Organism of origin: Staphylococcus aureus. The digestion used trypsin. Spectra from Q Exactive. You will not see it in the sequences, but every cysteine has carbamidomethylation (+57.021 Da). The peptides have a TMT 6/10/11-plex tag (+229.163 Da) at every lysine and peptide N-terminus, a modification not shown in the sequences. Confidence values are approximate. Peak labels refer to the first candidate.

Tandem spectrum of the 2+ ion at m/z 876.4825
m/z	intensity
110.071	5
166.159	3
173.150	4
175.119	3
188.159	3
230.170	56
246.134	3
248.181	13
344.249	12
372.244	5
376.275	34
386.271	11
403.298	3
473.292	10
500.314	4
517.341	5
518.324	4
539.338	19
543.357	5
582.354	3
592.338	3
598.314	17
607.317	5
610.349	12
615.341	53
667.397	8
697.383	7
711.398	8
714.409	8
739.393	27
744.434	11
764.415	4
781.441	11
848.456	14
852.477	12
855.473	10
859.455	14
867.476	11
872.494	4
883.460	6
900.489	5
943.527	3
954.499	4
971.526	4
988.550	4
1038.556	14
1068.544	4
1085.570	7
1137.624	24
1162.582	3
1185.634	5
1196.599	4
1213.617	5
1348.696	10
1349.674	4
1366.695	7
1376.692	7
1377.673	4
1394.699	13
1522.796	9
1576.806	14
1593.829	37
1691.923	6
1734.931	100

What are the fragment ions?
  376.275 y1 +K
  539.338 y2 +Y
  667.397 y3 +Q
  781.441 y4 +N
  852.477 y5 +A
  1038.556 y6 +W
  1137.624 y7 +V
  1366.695 y9 +ND
  386.271 b1 +R
  500.314 b2 +N
  615.341 b3 +D
  714.409 b4 +V
  900.489 b5 +W
  971.526 b6 +A
  1085.570 b7 +N
  1213.617 b8 +Q
  607.317 b8++
  1376.692 b9 +Y
  764.415 y4-NH3
  1348.696 y9-H2O
  1349.674 y9-NH3
  598.314 b3-NH3
  697.383 b4-NH3
  883.460 b5-NH3
  954.499 b6-NH3
  1068.544 b7-NH3
  1196.599 b8-NH3
  872.494 a5
  943.527 a6
  1185.634 a8
  867.476 prec-H2O++
  230.170 intact tag

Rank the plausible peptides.
RNDVWANQYK, probability 0.99

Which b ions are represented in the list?
b1, b2, b3, b4, b5, b6, b7, b8 and b9.

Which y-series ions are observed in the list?
y1, y2, y3, y4, y5, y6, y7 and y9.

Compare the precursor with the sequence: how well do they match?
Taking 876.4833 as the calculated m/z, the error equals -0.9 ppm.